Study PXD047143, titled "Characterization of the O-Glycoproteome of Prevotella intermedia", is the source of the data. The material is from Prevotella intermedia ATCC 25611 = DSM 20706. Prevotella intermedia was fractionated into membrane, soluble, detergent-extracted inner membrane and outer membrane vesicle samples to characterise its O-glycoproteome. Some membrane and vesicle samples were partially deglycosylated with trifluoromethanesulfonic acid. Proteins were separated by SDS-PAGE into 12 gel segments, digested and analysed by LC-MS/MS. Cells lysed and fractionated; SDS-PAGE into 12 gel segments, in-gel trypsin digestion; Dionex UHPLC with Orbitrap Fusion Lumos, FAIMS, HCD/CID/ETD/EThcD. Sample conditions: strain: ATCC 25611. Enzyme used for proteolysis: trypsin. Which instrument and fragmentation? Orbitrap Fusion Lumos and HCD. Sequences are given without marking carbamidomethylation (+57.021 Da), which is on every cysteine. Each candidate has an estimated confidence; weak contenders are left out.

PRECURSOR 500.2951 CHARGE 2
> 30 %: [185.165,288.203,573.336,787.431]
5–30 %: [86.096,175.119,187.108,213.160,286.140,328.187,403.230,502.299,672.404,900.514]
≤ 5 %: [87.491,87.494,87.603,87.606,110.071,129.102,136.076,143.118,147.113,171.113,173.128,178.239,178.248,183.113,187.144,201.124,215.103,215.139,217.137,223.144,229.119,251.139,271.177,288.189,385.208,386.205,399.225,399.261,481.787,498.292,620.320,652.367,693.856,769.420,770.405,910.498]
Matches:
1. VLDVAVDLR (0.99)
Modifications: none
Calculated monoisotopic mass: 998.5760 Da
Precursor error: -0.4 ppm
Intensity explained: 92%
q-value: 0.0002
Neutral mass: 998.576 Da
Stretches of unproven order: none
Marked peaks: 86.10 -> imm(L/I); 143.12 -> int. VA-CO; 171.11 -> int. VA; 175.12 -> y1; 185.17 -> a2; 187.11 -> int. DV-CO; 201.12 -> int. LD-CO; 213.16 -> b2; 215.10 -> int. DV; 229.12 -> int. LD; 271.18 -> y2-NH3; 286.14 -> int. DVA; 288.20 -> y2; 328.19 -> b3; 385.21 -> int. DVAV; 386.21 -> y3-NH3; 399.23 -> int. LDVA; 403.23 -> y3; 498.29 -> b5; 502.30 -> y4; 573.34 -> y5; 672.40 -> y6; 769.42 -> y7-H2O; 770.41 -> y7-NH3; 787.43 -> y7; 900.51 -> y8